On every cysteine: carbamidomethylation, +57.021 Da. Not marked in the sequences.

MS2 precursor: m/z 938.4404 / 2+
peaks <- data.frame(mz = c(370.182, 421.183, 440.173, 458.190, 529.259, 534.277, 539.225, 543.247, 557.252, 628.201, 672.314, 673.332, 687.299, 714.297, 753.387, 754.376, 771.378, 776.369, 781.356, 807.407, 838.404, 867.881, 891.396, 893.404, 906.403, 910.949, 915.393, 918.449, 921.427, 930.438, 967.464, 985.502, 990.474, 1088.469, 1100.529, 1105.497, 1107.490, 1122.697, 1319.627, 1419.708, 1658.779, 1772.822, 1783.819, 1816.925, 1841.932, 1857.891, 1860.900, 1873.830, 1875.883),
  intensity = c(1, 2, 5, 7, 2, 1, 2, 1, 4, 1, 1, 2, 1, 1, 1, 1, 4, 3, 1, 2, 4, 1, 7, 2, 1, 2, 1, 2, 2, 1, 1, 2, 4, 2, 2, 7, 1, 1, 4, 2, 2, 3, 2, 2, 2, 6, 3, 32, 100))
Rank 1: EAQEVK[+86.0368]DVDQNLMDR
Probability: 90%
Lower-ranked matches: none found
Mods: hydroxyisobutyrylation on K6; Chemical formula: C76H126N22O31S; Calculated monoisotopic mass: 1874.8680 Da; Matched intensity: 67%; Backbone bonds with an ion: 9 of 14; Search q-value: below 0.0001; Protein: Laminin subunit gamma-1 (Lamc1, P02468); Location: 1086-1100; Species: Mus musculus; Measured neutral mass: 1874.866 Da; Order taken from the database: E1-A2, Q3-E4, Q10-N11, M13-R15
Assigned peaks:
  421.18 y3+
  440.17 b4-H2O+
  458.19 b4+
  529.26 a5+
  534.28 y4+
  557.25 b5+
  753.39 b6-H2O+
  754.38 b6-NH3+
  771.38 b6+
  776.37 y6+
  838.40 y13++
  891.40 y7+
  967.46 b8-H2O+
  985.50 b8+
  990.47 y8+
  1088.47 y9-NH3+
  1100.53 b9+
  1105.50 y9+
  1319.63 y10+
  1658.78 y13-NH3+
  1875.88 prec+

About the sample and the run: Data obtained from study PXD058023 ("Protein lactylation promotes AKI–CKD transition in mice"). Source organism: Mus musculus. Conditions of this sample: material: kidney. Digestion enzyme: trypsin. For these measurements the instrument was timsTOF Pro. These are deconvoluted peaks, so an ion of higher charge, the precursor included, can appear at its 1+ m/z.